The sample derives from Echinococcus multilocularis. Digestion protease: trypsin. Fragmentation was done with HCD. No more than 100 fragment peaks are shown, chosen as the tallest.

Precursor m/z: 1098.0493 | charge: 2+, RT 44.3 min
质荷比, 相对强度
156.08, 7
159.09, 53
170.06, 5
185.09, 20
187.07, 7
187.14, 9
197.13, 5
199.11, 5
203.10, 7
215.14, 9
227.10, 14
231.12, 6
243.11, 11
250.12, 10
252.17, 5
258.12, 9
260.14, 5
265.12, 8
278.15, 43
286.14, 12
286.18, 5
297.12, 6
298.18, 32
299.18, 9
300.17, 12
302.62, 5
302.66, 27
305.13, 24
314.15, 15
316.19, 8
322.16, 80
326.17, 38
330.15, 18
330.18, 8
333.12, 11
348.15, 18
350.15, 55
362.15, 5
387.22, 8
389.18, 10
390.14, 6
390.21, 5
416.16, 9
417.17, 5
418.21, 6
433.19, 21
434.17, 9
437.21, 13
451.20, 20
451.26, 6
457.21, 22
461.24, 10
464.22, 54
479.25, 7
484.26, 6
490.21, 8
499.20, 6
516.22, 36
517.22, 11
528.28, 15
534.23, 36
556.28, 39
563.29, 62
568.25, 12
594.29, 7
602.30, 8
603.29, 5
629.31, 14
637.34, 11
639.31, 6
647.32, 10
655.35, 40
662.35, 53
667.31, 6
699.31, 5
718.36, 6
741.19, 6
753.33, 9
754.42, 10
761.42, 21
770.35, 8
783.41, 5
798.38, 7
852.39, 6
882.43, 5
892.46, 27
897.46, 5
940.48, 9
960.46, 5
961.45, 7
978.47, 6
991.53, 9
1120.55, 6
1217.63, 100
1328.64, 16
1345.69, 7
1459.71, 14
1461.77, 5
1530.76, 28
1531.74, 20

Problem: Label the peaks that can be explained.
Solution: 1217.63 is y11, 322.16 is a2, 563.29 is y5, 350.15 is b2, 464.22 is y4, 159.09 is imm W, 662.35 is y6, 278.15 is y2, 655.35 is int(PEVMVV), 556.28 is int(PEVMV), 326.17 is int(PEV), 534.23 is b4-H2O, 298.18 is int(TTI-H2O), 1530.76 is y14, 892.46 is y8, 457.21 is int(PEVM), 761.42 is y7, 433.19 is b3-H2O, 451.20 is b3, 185.09 is int(TT-H2O), 1328.64 is y12-NH3, 314.15 is int(ANQ), 227.10 is int(PE), 1459.71 is y13, 286.14 is int(VGE), 243.11 is int(NQ), 647.32 is b5-H2O, 389.18 is y3-H2O, 187.14 is int(TI-CO), 991.53 is y9, 215.14 is int(TI), 316.19 is int(TTI), 330.18 is int(VMV), 387.22 is int(TTIA), 265.12 is int(YT), 961.45 is b8-NH3, 479.25 is int(YTTI), 1345.69 is y12, 187.07 is int(GE), 203.10 is int(TT), 978.47 is b8, 718.36 is b6-H2O, 231.12 is int(VM), 199.11 is int(PE-CO), 960.46 is b8-H2O, 286.18 is int(TIA), 197.13 is int(TI-H2O), 260.14 is y2-H2O

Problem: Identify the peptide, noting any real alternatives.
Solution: WYTTIANQPEVMVVVGEMK (high, 99%)

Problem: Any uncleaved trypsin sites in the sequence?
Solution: No missed cleavages.

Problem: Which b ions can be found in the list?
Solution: b2, b3 and b8.

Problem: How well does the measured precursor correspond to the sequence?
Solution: The mass error is +1.7 ppm, as the calculated m/z is 1098.0474.

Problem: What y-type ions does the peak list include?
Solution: y2, y4, y5, y6, y7, y8, y9, y11, y12, y13 and y14.